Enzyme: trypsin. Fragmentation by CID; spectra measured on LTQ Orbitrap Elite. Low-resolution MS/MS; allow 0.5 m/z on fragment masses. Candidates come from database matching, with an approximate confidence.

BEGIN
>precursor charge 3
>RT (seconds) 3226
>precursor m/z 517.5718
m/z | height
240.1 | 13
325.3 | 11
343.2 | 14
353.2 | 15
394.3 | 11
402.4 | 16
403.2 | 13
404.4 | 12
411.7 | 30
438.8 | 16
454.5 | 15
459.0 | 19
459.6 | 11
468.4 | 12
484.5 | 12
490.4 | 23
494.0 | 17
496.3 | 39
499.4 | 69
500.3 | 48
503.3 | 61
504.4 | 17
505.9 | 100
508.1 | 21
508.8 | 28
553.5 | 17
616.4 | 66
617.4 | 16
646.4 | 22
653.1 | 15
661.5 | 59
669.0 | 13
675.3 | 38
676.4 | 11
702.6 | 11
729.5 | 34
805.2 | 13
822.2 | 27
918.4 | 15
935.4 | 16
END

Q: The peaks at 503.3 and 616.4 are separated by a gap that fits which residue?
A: That is a gap of 113.1, so it matches leucine or isoleucine (L/I) (residue mass 113.1).

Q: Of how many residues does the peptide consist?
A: Residues: 13.

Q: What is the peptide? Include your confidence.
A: DNSENDM[Oxidation]LLNEIK [secure, 99%]

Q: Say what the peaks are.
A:
m/z 616.4: y5
m/z 503.3: y4
m/z 661.5: y11 2+
m/z 496.3: y8 2+
m/z 675.3: b6
m/z 729.5: y6
m/z 411.7: b7 2+
m/z 822.2: b7
m/z 646.4: b11 2+
m/z 504.4: y4 isotope
m/z 553.5: y9 2+
m/z 617.4: y5 isotope
m/z 438.8: y7 2+
m/z 935.4: b8
m/z 805.2: b7-NH3
m/z 468.4: b8 2+
m/z 676.4: b6 isotope

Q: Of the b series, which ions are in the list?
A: b6, b7, b8 and b11.

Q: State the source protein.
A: SPOR domain-containing protein (KRQ00_003633, A0A9P4DBA7), residues 226 to 238 (shared; other genes: 8).

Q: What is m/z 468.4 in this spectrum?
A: m/z 468.4 represents b8 2+, namely the first 8 residues (DNSENDML), charge 2+.